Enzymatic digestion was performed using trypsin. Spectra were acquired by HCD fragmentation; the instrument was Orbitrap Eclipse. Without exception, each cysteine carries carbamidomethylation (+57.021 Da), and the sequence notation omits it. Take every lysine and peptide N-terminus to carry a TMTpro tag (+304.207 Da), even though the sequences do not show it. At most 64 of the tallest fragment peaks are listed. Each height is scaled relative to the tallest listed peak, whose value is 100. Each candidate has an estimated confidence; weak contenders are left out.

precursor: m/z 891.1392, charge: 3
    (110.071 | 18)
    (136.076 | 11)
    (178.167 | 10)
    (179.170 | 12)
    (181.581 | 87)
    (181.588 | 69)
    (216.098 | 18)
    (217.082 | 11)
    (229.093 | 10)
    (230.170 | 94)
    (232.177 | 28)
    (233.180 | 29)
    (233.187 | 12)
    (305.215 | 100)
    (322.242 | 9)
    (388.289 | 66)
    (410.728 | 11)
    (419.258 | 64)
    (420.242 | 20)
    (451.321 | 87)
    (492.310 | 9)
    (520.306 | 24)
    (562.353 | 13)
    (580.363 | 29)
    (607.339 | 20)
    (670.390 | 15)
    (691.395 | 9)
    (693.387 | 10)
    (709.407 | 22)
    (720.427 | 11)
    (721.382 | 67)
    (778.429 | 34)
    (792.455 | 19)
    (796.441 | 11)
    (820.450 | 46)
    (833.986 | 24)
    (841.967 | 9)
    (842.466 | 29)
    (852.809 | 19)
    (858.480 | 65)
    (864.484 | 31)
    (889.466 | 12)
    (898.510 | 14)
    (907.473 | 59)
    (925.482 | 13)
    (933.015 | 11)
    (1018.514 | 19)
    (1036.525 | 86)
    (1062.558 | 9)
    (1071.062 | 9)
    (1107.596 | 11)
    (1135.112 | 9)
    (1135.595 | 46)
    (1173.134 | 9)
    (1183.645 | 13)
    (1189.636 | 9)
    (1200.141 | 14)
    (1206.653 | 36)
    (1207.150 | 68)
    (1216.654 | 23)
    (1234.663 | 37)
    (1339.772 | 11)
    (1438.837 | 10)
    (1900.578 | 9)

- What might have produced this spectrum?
  #1 NTSNVSEVVKES(ph)EEK [almost certain]

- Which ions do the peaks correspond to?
  intact tag 305.215, y1 451.321, b7 1036.525, b4 721.382, prec-98^3 858.480, b1 419.258, b8 1135.595, b5 820.450, b9 1234.663, y4-98 778.429, y2 580.363, b10^2 833.986, b2 520.306, b9-18 1216.654, y3 709.407, b3 607.339, b7-18 1018.514, a5 792.455, y6-98^2 670.390, b11^2 898.510, y2-18 562.353, b6-18 889.466, y6-98 1339.772, a8 1107.596, b12-98^2 933.015, internal SE 217.082, a4 693.387, y7-98 1438.837, a2 492.310, y3-18 691.395